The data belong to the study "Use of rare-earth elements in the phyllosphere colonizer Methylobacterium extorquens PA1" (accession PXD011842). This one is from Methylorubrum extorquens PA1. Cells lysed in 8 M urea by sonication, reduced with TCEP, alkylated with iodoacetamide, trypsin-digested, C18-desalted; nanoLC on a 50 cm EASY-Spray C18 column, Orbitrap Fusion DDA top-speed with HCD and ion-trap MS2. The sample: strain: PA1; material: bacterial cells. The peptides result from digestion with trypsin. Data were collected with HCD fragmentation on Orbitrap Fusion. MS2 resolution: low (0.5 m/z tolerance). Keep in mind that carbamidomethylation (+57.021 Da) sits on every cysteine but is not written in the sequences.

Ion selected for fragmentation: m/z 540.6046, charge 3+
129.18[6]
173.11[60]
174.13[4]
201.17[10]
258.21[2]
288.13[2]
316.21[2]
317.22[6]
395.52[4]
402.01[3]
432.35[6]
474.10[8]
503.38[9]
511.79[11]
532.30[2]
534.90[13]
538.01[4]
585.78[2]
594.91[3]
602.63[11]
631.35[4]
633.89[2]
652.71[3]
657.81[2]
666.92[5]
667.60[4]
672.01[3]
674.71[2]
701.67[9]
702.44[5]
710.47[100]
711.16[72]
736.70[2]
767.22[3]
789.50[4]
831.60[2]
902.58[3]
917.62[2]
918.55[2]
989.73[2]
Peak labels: 317.22 y3 | 432.35 y4 | 503.38 y5 | 631.35 y6 | 789.50 y8 | 395.52 y8(2+) | 538.01 y10(2+) | 602.63 y11(2+) | 666.92 y12(2+) | 710.47 y13(2+) | 767.22 y14(2+) | 511.79 y14(3+) | 201.17 b2 | 288.13 b3 | 831.60 b7 | 902.58 b8 | 594.91 b11(2+) | 701.67 y13-H2O(2+) | 173.11 a2 | 534.90 precursor-H2O(3+)
ID: SISEEREASKADAAR, probability 99%
Mods: none; Calculated monoisotopic mass: 1618.7911 Da; Precursor error: +0.6 ppm; Explained intensity: 67%; Cleavages seen: 11 of 14; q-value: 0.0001; Protein match: SEL1-like repeat protein (KEC54_17900, A0AAX3WAF8); Organism: Methylorubrum extorquens; Precursor neutral mass: 1618.792 Da; Residues whose order the peaks leave open: R6-E7, A13-R15